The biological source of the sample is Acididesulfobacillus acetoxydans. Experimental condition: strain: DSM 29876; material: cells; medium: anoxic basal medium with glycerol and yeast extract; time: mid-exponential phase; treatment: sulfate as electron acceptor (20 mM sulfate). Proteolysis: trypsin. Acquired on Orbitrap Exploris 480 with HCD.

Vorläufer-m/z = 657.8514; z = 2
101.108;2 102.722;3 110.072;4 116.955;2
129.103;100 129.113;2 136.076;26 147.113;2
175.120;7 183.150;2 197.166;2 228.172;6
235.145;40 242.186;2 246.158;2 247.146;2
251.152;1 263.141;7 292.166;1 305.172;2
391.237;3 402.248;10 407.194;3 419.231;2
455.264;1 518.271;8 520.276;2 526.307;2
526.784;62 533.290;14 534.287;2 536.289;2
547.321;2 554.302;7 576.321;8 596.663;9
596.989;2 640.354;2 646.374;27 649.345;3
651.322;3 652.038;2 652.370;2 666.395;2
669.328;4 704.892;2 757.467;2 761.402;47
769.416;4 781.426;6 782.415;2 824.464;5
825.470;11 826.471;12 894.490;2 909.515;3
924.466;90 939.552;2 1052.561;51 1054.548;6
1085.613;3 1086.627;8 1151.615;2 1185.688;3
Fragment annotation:
mz,ion
924.466,y(8)+
526.784,y(9)++
1052.561,y(9)+
761.402,y(7)+
235.145,a(2)+
646.374,y(6)+
136.076,immonium Y
533.290,y(5)+
402.248,y(4)+
518.271,y(9)-NH3++
576.321,y(10)++
175.120,y(1)+
263.141,b(2)+
554.302,b(4)+
228.172,VK internal
669.328,b(5)+
391.237,b(3)+
407.194,KYD internal
651.322,b(5)-H2O+
101.108,immonium K
246.158,y(2)+
536.289,b(4)-H2O+
526.307,a(4)+
520.276,KYDL internal
129.113,immonium R
782.415,b(6)+
292.166,KY internal
Peptide matches:
  YVKYDLMGVAR (confidence 99%)
Formula: C60H95N15O16S | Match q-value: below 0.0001 | Source protein: Adenylyl-sulfate reductase (DEACI_0465, A0A8S0XAH9) | Residues: 81-91 | Neutral mass: 1313.688 Da | Order not shown by the fragments: G8-V9